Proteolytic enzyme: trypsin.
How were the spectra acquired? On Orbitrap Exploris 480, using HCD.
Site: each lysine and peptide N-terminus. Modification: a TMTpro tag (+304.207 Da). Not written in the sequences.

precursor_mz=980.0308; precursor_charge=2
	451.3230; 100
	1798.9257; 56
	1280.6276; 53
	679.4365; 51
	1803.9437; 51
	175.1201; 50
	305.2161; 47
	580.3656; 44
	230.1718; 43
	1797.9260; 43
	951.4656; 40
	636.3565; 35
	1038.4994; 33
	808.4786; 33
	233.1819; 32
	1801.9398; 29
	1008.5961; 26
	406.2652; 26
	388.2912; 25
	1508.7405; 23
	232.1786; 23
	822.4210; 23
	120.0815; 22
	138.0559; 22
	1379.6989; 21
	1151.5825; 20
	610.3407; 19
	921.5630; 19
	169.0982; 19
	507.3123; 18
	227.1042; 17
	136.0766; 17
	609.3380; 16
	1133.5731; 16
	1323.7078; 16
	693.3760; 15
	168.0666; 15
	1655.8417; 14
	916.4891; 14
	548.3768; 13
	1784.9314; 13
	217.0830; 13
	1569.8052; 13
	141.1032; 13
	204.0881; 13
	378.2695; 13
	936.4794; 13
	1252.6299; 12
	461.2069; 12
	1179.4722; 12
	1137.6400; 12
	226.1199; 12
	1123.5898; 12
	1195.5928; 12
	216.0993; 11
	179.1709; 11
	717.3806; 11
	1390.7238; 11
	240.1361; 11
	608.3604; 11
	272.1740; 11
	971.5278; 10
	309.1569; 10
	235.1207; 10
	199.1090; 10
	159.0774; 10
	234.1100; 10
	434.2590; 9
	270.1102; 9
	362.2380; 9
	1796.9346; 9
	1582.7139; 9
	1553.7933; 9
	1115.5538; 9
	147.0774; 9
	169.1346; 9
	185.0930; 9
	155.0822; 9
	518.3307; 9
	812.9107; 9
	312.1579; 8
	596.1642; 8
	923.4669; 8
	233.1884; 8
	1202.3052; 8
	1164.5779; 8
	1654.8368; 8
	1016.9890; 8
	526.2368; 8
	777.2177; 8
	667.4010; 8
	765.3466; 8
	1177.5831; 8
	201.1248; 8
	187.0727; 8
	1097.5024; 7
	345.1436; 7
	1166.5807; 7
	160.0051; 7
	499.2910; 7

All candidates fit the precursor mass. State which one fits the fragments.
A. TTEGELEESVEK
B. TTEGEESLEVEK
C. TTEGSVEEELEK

B.

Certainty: 99%
Fragment ions:
| m/z | ion |
|---|---|
| 305.2161 | whole tag |
| 378.2695 | a1 |
| 406.2652 | b1 |
| 451.3230 | y1 |
| 507.3123 | b2 |
| 580.3656 | y2 |
| 608.3604 | a3 |
| 636.3565 | b3 |
| 679.4365 | y3 |
| 693.3760 | b4 |
| 808.4786 | y4 |
| 822.4210 | b5 |
| 921.5630 | y5 |
| 923.4669 | a6 |
| 951.4656 | b6 |
| 1008.5961 | y6 |
| 1038.4994 | b7 |
| 1123.5898 | a8 |
| 1133.5731 | b8-H2O |
| 1137.6400 | y7 |
| 1151.5825 | b8 |
| 1252.6299 | a9 |
| 1280.6276 | b9 |
| 1323.7078 | y9 |
| 1379.6989 | b10 |
| 1508.7405 | b11 |
| 1553.7933 | y11 |